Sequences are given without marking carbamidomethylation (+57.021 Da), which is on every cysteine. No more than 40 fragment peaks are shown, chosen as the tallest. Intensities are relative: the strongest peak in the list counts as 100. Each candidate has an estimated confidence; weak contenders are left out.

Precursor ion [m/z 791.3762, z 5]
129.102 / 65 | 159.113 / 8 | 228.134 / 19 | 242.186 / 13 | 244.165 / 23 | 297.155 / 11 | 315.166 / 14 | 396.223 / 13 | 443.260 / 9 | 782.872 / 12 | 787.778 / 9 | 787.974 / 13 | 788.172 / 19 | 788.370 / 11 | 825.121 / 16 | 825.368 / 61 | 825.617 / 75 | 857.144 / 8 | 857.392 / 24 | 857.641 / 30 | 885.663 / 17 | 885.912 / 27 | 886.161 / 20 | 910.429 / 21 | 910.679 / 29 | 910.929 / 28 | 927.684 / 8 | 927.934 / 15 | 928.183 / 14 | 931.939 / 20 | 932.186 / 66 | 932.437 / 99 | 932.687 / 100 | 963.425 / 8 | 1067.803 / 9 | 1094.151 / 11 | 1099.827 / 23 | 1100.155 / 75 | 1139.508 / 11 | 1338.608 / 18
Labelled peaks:
129.102 y1-H2O
228.134 b3
297.155 b4-H2O
315.166 b4
396.223 b5-H2O
787.778 p-NH3 5+
787.974 p-NH3 5+ 13C
788.172 p-NH3 5+ 13C2
788.370 p-NH3 5+ 13C3
1099.827 y27 3+
1100.155 y27 3+ 13C
ID: GGLSVIKPPTDEQQQRPQEEEEEEEDEKPQCKGK as its M+1 isotope
Estimated confidence: possible

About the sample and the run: Conditions of this sample: material: tempeh; extract: SDS lysate, S-Trap tryptic peptides. Enzyme used for proteolysis: trypsin. Instrument and fragmentation method: Orbitrap Exploris 480, HCD.